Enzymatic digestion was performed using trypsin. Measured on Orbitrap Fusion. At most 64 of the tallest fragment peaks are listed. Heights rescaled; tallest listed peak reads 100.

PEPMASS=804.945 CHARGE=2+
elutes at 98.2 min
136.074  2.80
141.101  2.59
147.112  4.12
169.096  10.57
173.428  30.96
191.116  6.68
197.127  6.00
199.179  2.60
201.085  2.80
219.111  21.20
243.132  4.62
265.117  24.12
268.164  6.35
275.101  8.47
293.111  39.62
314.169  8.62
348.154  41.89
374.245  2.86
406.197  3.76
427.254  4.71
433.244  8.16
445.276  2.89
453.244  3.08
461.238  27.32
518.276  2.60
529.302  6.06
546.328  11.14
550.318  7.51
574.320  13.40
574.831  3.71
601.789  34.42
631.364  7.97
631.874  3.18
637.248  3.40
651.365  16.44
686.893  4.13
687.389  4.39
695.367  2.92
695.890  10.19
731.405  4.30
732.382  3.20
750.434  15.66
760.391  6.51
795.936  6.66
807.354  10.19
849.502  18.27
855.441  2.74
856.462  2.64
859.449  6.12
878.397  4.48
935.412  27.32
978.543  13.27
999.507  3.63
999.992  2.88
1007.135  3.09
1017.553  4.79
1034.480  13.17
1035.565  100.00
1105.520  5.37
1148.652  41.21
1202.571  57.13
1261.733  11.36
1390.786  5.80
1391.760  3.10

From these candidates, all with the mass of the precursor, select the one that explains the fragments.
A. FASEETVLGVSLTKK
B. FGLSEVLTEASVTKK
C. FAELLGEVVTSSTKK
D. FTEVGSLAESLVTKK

C, namely FAELLGEVVTSSTKK. The counts of b and y ions that match are 5 for A, 2 for B, 20 for C and 2 for D.

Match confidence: high
Fragment ions: y1 at 147.11 | a2 at 191.12 | int(AE) at 201.09 | b2 at 219.11 | int(EL) at 243.13 | int(AEL) at 314.17 | b3 at 348.15 | int(AELL) at 427.25 | a4 at 433.24 | y4-H2O at 445.28 | b4 at 461.24 | a5 at 546.33 | y5 at 550.32 | b5 at 574.32 | y11^2 at 574.83 | y12^2 at 631.36 | y6 at 651.37 | y13-H2O^2 at 686.89 | y13-H2O^2 isotope at 687.39 | y13^2 at 695.89 | y14^2 at 731.41 | y7 at 750.43 | b7 at 760.39 | parent-H2O^2 at 795.94 | y8 at 849.50 | b8 at 859.45 | y9 at 978.54 | y10-H2O at 1017.55 | y10 at 1035.57 | y11 at 1148.65 | y12 at 1261.73 | y13 at 1390.79